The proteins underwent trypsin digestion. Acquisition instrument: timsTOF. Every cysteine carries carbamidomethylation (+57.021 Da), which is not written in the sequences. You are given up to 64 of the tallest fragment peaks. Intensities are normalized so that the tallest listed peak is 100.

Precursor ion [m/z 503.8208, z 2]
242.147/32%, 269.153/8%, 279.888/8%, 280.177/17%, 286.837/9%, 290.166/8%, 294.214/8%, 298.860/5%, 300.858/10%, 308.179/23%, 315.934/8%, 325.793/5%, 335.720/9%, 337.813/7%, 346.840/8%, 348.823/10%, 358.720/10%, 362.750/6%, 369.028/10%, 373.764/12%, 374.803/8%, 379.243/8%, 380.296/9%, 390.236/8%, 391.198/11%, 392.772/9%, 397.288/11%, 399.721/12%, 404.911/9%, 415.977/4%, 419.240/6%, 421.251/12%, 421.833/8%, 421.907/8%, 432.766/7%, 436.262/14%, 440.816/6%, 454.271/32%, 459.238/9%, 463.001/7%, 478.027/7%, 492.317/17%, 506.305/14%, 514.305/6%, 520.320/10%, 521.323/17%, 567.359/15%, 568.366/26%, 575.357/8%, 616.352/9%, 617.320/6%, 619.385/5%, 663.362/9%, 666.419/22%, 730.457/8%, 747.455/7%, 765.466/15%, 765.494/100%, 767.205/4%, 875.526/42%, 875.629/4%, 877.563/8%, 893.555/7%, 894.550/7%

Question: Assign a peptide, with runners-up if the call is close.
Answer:
- LQVVLGHLK [0.99]

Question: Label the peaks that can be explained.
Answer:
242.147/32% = b2, 269.153/8% = n/a, 279.888/8% = n/a, 280.177/17% = n/a, 286.837/9% = n/a, 290.166/8% = n/a, 294.214/8% = n/a, 298.860/5% = n/a, 300.858/10% = n/a, 308.179/23% = n/a, 315.934/8% = n/a, 325.793/5% = n/a, 335.720/9% = n/a, 337.813/7% = n/a, 346.840/8% = n/a, 348.823/10% = n/a, 358.720/10% = n/a, 362.750/6% = n/a, 369.028/10% = n/a, 373.764/12% = n/a, 374.803/8% = n/a, 379.243/8% = y3-H2O, 380.296/9% = n/a, 390.236/8% = n/a, 391.198/11% = n/a, 392.772/9% = n/a, 397.288/11% = n/a, 399.721/12% = n/a, 404.911/9% = n/a, 415.977/4% = n/a, 419.240/6% = n/a, 421.251/12% = internal LGHL, 421.833/8% = n/a, 421.907/8% = n/a, 432.766/7% = n/a, 436.262/14% = y4-H2O, 440.816/6% = n/a, 454.271/32% = y4, 459.238/9% = n/a, 463.001/7% = n/a, 478.027/7% = n/a, 492.317/17% = n/a, 506.305/14% = n/a, 514.305/6% = n/a, 520.320/10% = n/a, 521.323/17% = n/a, 567.359/15% = y5, 568.366/26% = n/a, 575.357/8% = n/a, 616.352/9% = n/a, 617.320/6% = n/a, 619.385/5% = n/a, 663.362/9% = n/a, 666.419/22% = y6, 730.457/8% = n/a, 747.455/7% = b7, 765.466/15% = n/a, 765.494/100% = y7, 767.205/4% = n/a, 875.526/42% = n/a, 875.629/4% = n/a, 877.563/8% = n/a, 893.555/7% = y8, 894.550/7% = y8 iso1